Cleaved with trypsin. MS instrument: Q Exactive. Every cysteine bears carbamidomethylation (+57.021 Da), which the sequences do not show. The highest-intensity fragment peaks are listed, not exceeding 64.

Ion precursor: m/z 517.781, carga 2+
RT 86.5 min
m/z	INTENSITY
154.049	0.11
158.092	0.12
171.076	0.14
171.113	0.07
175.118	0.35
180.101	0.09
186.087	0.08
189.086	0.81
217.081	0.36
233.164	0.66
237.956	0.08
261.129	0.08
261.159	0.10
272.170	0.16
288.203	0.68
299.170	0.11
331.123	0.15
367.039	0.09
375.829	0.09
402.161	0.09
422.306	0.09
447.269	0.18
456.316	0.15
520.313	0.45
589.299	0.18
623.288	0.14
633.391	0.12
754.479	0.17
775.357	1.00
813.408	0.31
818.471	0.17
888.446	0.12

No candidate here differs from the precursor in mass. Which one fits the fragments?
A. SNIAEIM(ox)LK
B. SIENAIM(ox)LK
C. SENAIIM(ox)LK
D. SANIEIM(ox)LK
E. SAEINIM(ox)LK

(C)
Matched b and y ions stand at 3 for A, 3 for B, 8 for C, 3 for D and 3 for E.

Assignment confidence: 99%
Identified fragments: y(4) (520.313) | y(5) (633.391) | y(7) (818.471) | b(2) (217.081) | b(3) (331.123) | b(4) (402.161) | b(7) (775.357) | b(8) (888.446) | y(4)-CH4SO (456.316) | y(7)-CH4SO (754.479) | a(2) (189.086) | internal-NA-CO (158.092) | internal-NA (186.087) | internal-NAI (299.170)